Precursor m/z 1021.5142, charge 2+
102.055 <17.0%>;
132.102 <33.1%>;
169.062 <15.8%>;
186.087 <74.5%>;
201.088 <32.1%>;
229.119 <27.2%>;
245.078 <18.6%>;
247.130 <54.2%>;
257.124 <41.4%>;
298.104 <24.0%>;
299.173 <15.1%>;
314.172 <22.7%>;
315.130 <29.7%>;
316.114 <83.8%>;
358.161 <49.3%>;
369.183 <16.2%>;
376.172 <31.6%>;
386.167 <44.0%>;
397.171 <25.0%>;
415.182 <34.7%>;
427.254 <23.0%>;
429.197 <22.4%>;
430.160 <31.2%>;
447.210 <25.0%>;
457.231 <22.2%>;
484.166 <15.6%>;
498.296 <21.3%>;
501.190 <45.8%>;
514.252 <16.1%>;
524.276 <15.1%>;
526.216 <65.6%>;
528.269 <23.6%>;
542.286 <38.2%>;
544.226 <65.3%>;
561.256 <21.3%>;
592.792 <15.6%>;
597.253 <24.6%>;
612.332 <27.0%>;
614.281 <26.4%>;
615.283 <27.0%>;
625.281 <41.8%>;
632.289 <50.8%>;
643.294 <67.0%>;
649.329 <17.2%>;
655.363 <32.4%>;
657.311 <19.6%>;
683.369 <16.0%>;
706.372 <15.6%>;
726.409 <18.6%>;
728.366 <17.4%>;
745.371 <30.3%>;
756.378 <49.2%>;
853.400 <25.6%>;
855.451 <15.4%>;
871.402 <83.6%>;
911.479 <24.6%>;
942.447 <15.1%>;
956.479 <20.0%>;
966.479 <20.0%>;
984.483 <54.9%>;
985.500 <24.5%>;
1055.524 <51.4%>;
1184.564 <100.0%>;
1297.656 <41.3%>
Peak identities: 132.102: y1 +L, 247.130: y2 +D, 376.172: y3 +E, 447.210: y4 +A, 561.256: y5 +N, 632.289: y6 +A, 745.371: y7 +I, 316.114: b3 +EGE, 415.182: b4 +V, 544.226: b5 +E, 643.294: b6 +V, 756.378: b7 +L, 871.402: b8 +D, 984.483: b9 +I, 1055.524: b10 +A, 1184.564: b11 +E, 1297.656: b12 +L, 229.119: y2-H2O, 358.161: y3-H2O, 429.197: y4-H2O, 614.281: y6-H2O, 169.062: b2-H2O, 298.104: b3-H2O, 397.171: b4-H2O, 526.216: b5-H2O, 625.281: b6-H2O, 853.400: b8-H2O, 966.479: b9-H2O, 102.055: a1, 186.087: AN internal, 201.088: AE internal, 245.078: ED internal, 257.124: ANA internal, 299.173: IAN internal, 314.172: IAE internal, 315.130: NAE internal, 386.167: ANAE internal, 427.254: IAEL internal, 430.160: NAED internal, 457.231: EVEV internal
Assignment: EGEVEVLDIAELIANAEDL, 0.99
Modifications: none; Formula: C88H144N20O35; Explained intensity: 75%; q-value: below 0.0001; From protein: Cysteine-rich domain-containing protein (Celly_2605, F0R9S7); Taxon: Cellulophaga lytica; Observed mass: 2041.014 Da

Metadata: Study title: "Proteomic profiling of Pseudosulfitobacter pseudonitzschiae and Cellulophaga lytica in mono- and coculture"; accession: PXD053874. Organisms in this study: Cellulophaga lytica and Pseudosulfitobacter pseudonitzschiae. Sample conditions: material: cells from agar colonies; medium: RMAR agar (1.2% agar). The digestion used trypsin. The instrument was Orbitrap Exploris 480, and the fragmentation method was HCD.